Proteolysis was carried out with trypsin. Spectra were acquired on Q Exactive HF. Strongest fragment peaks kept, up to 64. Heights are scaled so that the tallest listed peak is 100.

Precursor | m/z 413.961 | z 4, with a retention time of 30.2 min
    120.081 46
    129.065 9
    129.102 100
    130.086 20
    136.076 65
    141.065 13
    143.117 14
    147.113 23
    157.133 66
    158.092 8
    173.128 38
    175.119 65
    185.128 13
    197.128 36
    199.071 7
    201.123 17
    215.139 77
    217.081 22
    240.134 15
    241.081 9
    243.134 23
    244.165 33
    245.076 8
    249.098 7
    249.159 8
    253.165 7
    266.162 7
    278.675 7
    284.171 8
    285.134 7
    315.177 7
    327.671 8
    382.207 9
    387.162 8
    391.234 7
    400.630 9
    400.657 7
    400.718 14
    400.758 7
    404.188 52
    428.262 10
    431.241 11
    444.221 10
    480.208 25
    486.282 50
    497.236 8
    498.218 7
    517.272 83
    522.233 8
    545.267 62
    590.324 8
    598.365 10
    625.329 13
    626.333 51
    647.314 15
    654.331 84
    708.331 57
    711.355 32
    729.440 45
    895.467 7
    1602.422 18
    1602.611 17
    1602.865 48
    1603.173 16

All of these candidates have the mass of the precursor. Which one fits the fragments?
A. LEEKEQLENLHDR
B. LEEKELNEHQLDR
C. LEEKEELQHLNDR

Answer C: LEEKEELQHLNDR. For the b and y ions, the match counts are 4 for A, 2 for B and 8 for C.

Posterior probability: 0.99
Fragment annotation: 158.092 is y1-NH3, 175.119 is y1, 215.139 is a2, 243.134 is b2, 327.671 is y5 2+, 387.162 is y3-NH3, 404.188 is y3, 517.272 is y4, 625.329 is b10 2+, 654.331 is y5, 895.467 is y7